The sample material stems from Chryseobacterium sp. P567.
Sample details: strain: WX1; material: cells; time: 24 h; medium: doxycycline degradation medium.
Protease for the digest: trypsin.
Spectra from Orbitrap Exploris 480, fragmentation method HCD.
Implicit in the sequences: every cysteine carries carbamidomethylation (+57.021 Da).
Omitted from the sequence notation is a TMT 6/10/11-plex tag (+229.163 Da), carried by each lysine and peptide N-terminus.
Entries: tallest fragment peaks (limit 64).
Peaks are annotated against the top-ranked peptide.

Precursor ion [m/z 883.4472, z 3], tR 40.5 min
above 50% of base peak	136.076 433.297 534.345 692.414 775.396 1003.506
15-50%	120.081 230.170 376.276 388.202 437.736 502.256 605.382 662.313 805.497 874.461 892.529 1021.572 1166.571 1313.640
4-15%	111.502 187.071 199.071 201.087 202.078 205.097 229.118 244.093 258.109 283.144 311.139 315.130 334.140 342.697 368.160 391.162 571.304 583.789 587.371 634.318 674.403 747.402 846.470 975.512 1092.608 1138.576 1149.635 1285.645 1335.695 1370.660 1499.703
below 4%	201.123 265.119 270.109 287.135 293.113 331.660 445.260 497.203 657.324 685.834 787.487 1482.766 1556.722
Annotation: y1 +K = 376.276, y2 +G = 433.297, y3 +T = 534.345, y4 +A = 605.382, y5 +S = 692.414, y6 +L = 805.497, y7 +S = 892.529, y8 +E = 1021.572, y9 +A = 1092.608, y10 +G = 1149.635, y12 +GE = 1335.695, y13 +F = 1482.766, b3 +GGT = 445.260, b5 +GC = 662.313, b6 +I = 775.396, b7 +V = 874.461, b8 +E = 1003.506, b9 +Y = 1166.571, b10 +F = 1313.640, b11 +G = 1370.660, b12 +E = 1499.703, b13 +G = 1556.722, y4-H2O = 587.371, y5-H2O = 674.403, y6-H2O = 787.487, a5 = 634.318, a6 = 747.402, a7 = 846.470, a8 = 975.512, a9 = 1138.576, a10 = 1285.645, int GE = 187.071, int AE = 201.087, int SL = 201.123, int FG = 205.097, int VE = 229.118, int GEG = 244.093, int EGA = 258.109, int EY-CO = 265.119, int YF-CO = 283.144, int EY = 293.113, int YF = 311.139, int GEGA = 315.130, int FGE = 334.140, int YFG = 368.160, int FGEG = 391.162, int EYFG = 497.203, imm(F) = 120.081, imm(Y) = 136.076, cleaved tag = 230.170
Call: GGTGCIVEYFGEGAESLSATGK
Est. probability: 99%
Runners-up: none in contention
Mods: only the fixed ones; Molecular formula: C109[13C]8H184N26[15N]2O39S; Mass error: -0.3 ppm; Explained intensity: 87%; Order taken from the database: G1-T3, G4-C5